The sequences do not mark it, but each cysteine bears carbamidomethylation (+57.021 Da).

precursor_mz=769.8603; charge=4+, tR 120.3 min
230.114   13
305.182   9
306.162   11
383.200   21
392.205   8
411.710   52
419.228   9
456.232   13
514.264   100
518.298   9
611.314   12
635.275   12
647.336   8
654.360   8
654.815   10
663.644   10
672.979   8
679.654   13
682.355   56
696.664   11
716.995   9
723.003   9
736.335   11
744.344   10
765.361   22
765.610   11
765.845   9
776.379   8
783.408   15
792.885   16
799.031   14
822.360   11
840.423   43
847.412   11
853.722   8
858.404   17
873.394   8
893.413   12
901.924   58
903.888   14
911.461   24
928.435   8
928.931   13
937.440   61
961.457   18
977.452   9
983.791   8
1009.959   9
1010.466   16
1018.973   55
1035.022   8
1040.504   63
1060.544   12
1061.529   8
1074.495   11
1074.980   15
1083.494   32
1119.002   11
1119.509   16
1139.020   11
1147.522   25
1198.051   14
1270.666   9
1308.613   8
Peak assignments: no assignments
Interpretation: none found
Measured neutral mass: 3075.412 Da

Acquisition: Proteins were proteolysed with trypsin. Tandem mass spectra were obtained on Q Exactive.